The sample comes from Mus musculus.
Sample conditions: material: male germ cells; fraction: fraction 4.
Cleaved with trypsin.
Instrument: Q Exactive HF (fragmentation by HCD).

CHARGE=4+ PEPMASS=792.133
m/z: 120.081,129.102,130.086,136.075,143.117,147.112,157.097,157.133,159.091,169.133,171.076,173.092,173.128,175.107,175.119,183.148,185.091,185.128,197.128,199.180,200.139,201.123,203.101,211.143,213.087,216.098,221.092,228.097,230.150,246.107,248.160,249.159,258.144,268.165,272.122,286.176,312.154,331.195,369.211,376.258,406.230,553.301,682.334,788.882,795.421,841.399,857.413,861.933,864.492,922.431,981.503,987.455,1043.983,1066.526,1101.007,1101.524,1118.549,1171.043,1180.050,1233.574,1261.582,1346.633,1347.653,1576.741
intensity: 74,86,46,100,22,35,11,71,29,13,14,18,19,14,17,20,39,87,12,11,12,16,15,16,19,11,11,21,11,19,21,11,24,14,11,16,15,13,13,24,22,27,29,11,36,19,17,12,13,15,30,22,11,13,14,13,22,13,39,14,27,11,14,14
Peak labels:
imm(F): 120.081
y1-H2O: 129.102
y1-NH3: 130.086
imm(Y): 136.075
y1: 147.112
a2: 157.133
imm(W): 159.091
int AT: 173.092
int TT-CO: 175.107
int TT-H2O: 185.091
b2: 185.128
int TT: 203.101
int TN: 216.098
int YG: 221.092
int TSG-H2O: 228.097
y2-H2O: 230.150
int TSG: 246.107
y2: 248.160
int SGL: 258.144
b3-H2O: 268.165
b3: 286.176
b4-H2O: 369.211
y4: 406.230
y5: 553.301
y6: 682.334
y13 2+: 788.882
y7: 795.421
y21 3+: 841.399
y14 2+: 857.413
y8: 981.503
y16 2+: 987.455
y17 2+: 1043.983
y18 2+: 1101.007
y9-NH3: 1101.524
y9: 1118.549
y20-H2O 2+: 1171.043
y20 2+: 1180.050
y10: 1233.574
y21 2+: 1261.582
y23 2+: 1346.633
y13: 1576.741
Top candidate: IATTSGLYGTNLMEHTEIDHWLEFSATK - 99%
Mods: none; Monoisotopic mass: 3164.5125 Da; Matched intensity: 77%; Cleavages seen: 19 of 27; Protein: Bifunctional glutamate/proline--tRNA ligase (Eprs1, Q8CGC7); Protein positions: 61-88; Measured neutral mass: 3164.503 Da; Stretches of unproven order: I1-A2, T4-S5, G6-L7, G9-T10, M13-E14, T16-I18, S25-A26